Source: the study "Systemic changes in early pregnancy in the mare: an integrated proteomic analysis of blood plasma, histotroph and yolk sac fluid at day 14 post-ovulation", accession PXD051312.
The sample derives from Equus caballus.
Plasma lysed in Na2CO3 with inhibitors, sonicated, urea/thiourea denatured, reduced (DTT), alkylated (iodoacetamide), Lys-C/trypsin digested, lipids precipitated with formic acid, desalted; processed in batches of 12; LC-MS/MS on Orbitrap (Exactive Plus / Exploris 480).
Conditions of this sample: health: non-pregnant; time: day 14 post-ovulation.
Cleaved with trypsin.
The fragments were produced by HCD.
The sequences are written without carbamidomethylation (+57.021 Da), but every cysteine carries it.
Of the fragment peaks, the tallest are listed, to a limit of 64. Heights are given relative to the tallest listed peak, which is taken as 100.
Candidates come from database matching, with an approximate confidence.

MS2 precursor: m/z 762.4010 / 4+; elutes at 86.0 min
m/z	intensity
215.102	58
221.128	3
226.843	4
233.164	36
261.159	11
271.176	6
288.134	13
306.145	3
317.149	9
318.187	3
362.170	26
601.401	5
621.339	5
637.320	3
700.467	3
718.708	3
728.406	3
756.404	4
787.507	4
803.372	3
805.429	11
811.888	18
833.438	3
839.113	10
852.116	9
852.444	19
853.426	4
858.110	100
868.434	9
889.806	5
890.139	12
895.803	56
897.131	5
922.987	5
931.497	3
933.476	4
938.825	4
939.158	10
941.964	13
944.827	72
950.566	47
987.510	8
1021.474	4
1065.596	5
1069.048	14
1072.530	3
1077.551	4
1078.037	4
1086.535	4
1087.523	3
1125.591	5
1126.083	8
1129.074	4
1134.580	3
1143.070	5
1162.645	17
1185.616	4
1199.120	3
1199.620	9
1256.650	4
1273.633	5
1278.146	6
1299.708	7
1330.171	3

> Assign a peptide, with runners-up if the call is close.
DVFLGTFLYEYSRRHPDYSVSLLLR, 0.99

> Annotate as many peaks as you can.
y5 601.401
y6 700.467
y7 787.507
y8 950.566
y9 1065.596
y10 1162.645
y11 1299.708
y12^2 728.406
y15^2 931.497
y15^3 621.339
y17^2 1077.551
y17^3 718.708
y18^3 756.404
y19^3 805.429
y20^3 839.113
y21^3 858.110
y22^3 895.803
y23^3 944.827
b2 215.102
b3 362.170
y2-NH3 271.176
y15-NH3^2 922.987
y16-NH3^2 987.510
y17-NH3^2 1069.048
y18-NH3^2 1125.591
y19-NH3^2 1199.120
y21-NH3^2 1278.146
FL-CO internal 233.164
FL internal 261.159
GTF-H2O internal 288.134
GTF internal 306.145
y18-NH3^2 iso1 1126.083
y19-NH3^2 iso1 1199.620